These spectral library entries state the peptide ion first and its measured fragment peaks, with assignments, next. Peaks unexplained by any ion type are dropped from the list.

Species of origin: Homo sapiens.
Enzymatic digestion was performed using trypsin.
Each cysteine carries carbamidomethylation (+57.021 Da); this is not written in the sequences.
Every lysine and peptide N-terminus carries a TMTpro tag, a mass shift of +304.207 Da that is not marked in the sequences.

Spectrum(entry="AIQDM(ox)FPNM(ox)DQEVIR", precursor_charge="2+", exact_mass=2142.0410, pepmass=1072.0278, mass_to_charge=[112.087,158.092,175.119,212.103,258.108,271.176,288.203,305.214,348.257,357.177,376.251,387.271,461.341,474.165,489.336,516.315,589.400,617.394,626.362,644.372,704.426,732.421,759.399,815.461,842.437,879.459,962.526,998.531,1026.522,1053.532,1200.600,1347.637], abundance=[0.033,0.048,0.415,0.038,0.031,0.056,0.064,0.201,0.299,0.041,1.000,0.139,0.134,0.033,0.382,0.041,0.041,0.180,0.043,0.589,0.075,0.410,0.072,0.118,0.028,0.049,0.129,0.032,0.069,0.196,0.047,0.029], ion=["imm R-NH3","y1-NH3","y1","PN internal","QE internal","y2-NH3","y2","whole tag","a1","IQD internal","b1","y3","a2","PNM(ox)D internal","b2","y4","a3","b3","y5-H2O","y5","a4","b4","y6","b5-CH4SO","y7-CH4SO","b5","b6-CH4SO","a6","b6","y9-CH4SO","y10-CH4SO","y11-CH4SO"])
Confidence: secure

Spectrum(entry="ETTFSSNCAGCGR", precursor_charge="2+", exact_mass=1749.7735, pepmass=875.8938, mass_to_charge=[112.087,120.081,158.092,175.119,215.114,218.059,232.140,275.081,289.097,305.214,375.145,392.171,406.262,432.166,434.257,449.193,503.204,507.310,520.230,535.305,618.342,636.353,663.233,680.261,755.425,765.406,777.277,783.420,794.303,852.443,870.453,881.334,939.475,957.485,968.367,1071.527,1115.436,1216.482,1317.531], abundance=[0.261,0.179,0.309,0.456,0.205,0.174,0.233,0.132,0.163,0.390,0.224,0.117,0.412,0.216,1.000,0.324,0.116,0.097,0.381,0.344,0.165,0.419,0.107,0.265,0.172,0.101,0.218,0.333,0.195,0.104,0.273,0.283,0.123,0.099,0.390,0.179,0.337,0.317,0.713], ion=["imm R-NH3","imm F","y1-NH3","y1","y2-NH3","GC internal","y2","NC internal","CAG internal","whole tag","y3-NH3","y3","a1","y4-NH3","b1","y4","y5-NH3","a2","y5","b2","b3-H2O","b3","y6-NH3","y6","a4","b4-H2O","y7-NH3","b4","y7","b5-H2O","b5","y8","b6-H2O","b6","y9","b7","y10","y11","y12"])
Confidence: secure